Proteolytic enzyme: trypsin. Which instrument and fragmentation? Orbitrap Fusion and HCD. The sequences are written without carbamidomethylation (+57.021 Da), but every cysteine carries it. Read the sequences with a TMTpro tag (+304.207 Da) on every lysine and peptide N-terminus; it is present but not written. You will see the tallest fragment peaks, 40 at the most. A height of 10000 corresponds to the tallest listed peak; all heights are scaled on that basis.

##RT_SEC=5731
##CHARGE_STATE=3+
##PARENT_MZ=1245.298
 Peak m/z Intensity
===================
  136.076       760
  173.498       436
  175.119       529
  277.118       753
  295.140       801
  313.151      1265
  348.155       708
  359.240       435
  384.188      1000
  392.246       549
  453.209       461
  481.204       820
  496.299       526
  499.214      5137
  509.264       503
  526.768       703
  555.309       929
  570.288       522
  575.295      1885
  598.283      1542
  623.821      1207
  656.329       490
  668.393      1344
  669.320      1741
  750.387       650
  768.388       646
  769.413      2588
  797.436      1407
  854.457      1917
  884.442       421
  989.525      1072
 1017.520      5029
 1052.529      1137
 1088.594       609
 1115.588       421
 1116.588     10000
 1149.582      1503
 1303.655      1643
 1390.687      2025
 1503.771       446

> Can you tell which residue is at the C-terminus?
R, that is, arginine.

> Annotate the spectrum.
y1 +R 175.119 | y3 +AL 359.240 | y4 +H 496.299 | y5 +C 656.329 | y6 +L 769.413 | y7 +D 884.442 | y9 +PA 1052.529 | y9^2 526.768 | y10 +P 1149.582 | y10^2 575.295 | y11^2 +P 623.821 | y12 +G 1303.655 | y13 +S 1390.687 | y14 +I 1503.771 | b1 +S 392.246 | b2 +Y 555.309 | b3 +I 668.393 | b4 +E 797.436 | b5 +G 854.457 | b6 +Y 1017.520 | b7 +V 1116.588 | a6 989.525 | a7 1088.594 | int(FE) 277.118 | int(PSQ-H2O) 295.140 | int(PSQ) 313.151 | int(FEA) 348.155 | int(PSQA) 384.188 | int(PSQAD) 499.214 | int(PSQADV) 598.283 | immonium Y 136.076

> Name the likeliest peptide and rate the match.
#1 SYIEGYVPSQADVAVFEAISGPPPADLCHALR [confident, 99%]

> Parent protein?
Elongation factor 1-beta (Eef1b2, A6IPG1), residues 23 to 54.

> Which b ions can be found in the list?
b1, b2, b3, b4, b5, b6 and b7.